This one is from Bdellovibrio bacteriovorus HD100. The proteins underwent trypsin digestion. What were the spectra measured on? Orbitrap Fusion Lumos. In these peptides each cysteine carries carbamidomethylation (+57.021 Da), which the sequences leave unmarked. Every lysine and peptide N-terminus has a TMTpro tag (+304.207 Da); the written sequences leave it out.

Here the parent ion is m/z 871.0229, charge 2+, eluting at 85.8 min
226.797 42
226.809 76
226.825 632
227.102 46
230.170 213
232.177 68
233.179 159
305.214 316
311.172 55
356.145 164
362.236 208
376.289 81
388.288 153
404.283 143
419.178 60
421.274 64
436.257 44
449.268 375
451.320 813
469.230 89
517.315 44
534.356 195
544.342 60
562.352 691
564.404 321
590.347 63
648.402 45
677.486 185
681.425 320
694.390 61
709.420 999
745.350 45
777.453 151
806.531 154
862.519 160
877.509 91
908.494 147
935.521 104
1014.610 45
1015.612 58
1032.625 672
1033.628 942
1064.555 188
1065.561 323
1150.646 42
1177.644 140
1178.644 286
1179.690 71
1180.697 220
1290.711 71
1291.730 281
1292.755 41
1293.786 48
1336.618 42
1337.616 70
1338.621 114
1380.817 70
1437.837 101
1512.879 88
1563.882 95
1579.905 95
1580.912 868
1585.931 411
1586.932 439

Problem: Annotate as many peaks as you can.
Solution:
ion	m/z
int. PE	227.10
intact tag	305.21
int. PEE	356.15
b1	362.24
a2	421.27
b2	449.27
y1	451.32
int. PEEL	469.23
a3	534.36
b3-H2O	544.34
b3	562.35
y2	564.40
y7^2	590.35
y3	677.49
a4	681.43
b4	709.42
y4	806.53
b6	935.52
y6-H2O	1014.61
y6	1032.63
b7	1064.56
b8	1177.64
y7	1179.69

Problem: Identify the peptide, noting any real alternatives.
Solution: GSLFPEELLK
Certainty: 99%
Alternative assignments: none close